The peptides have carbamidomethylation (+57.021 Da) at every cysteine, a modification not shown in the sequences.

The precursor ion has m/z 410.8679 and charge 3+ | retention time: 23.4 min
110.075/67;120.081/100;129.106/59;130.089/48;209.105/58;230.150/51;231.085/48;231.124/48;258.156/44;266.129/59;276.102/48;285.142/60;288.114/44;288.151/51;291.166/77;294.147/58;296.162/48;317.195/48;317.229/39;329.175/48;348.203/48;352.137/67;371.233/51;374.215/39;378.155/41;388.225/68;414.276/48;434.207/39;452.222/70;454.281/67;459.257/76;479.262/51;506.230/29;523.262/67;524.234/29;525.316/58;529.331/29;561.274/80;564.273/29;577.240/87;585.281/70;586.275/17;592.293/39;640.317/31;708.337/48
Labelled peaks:
294.147	y(2)
452.222	y(4)
523.262	y(5)
352.137	b(3)
708.337	b(7)
130.089	y(1)-NH3
388.225	y(4)-CH4SO
434.207	y(4)-H2O
506.230	y(5)-NH3
577.240	b(6)-H2O
120.081	imm F
Sequences that fit:
- FGM(+15.99)AATLAGTM(+15.99)K, 0.90
Chemical formula: C52H87N13O17S2 | Share of listed intensity explained: 29% | Bond coverage: 4 of 11 | From protein: Very long-chain specific acyl-CoA dehydrogenase, mitochondrial (Acadvl, P50544) | Protein's organism: Mus musculus | Observed mass: 1229.582 Da

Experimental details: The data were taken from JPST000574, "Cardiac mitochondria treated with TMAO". Material from Mus musculus was analysed. The enzyme used for digestion was trypsin. Source instrument: TripleTOF 5600.